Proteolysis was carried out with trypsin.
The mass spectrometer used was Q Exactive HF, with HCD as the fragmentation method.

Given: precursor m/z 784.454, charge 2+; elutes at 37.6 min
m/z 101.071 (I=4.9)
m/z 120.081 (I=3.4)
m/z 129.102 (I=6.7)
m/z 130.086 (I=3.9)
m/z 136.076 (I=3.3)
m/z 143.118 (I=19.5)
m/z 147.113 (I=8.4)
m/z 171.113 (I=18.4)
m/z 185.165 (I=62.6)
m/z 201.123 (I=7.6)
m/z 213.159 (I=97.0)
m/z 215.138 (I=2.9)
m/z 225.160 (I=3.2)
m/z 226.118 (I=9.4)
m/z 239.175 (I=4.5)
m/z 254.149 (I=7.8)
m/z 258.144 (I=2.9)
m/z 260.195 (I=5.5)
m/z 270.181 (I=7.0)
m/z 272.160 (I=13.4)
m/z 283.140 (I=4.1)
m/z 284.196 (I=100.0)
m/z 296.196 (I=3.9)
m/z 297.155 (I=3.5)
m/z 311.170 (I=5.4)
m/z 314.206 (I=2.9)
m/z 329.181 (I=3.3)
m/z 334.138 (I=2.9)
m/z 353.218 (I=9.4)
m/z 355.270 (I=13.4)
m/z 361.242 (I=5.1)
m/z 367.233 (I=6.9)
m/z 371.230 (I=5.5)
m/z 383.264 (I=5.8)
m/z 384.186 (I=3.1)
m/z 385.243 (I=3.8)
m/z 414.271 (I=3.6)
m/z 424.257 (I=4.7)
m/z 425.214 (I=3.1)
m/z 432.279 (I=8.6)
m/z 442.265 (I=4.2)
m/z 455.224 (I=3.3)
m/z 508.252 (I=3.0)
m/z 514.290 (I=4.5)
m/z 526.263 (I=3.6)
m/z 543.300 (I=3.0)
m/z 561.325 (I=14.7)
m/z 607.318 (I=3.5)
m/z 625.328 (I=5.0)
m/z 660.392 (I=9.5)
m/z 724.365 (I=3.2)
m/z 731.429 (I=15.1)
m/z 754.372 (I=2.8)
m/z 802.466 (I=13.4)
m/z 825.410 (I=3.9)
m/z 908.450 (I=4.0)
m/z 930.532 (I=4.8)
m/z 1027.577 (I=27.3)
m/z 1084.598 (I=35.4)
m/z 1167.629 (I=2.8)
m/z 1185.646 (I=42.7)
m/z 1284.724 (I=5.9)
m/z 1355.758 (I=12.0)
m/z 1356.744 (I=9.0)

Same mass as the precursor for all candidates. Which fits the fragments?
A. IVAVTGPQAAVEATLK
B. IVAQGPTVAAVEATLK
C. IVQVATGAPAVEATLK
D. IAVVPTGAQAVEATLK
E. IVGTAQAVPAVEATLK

Choice A (IVAVTGPQAAVEATLK). Matched b and y ions stand at 18 for A, 12 for B, 9 for C, 12 for D and 12 for E.

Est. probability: 99%
Identified fragments:
101.071,immonium Q
129.102,y1-H2O
130.086,y1-NH3
143.118,internal-VA-CO
147.113,y1
171.113,internal-VA
185.165,a2
201.123,internal-VT
213.159,b2
215.138,internal-TL
226.118,internal-PQ
254.149,internal-AVT-H2O
258.144,internal-VTG
260.195,y2
270.181,internal-VAV
272.160,internal-AVT
283.140,internal-GPQ
284.196,b3
297.155,internal-PQA
329.181,internal-AVTG
355.270,a4
361.242,y3
371.230,internal-VAVT
383.264,b4
384.186,internal-TGPQ
414.271,y4-H2O
432.279,y4
514.290,y10 2+
561.325,y5
660.392,y6
731.429,y7
802.466,y8
930.532,y9
1027.577,y10
1084.598,y11
1167.629,y12-H2O
1185.646,y12
1284.724,y13
1355.758,y14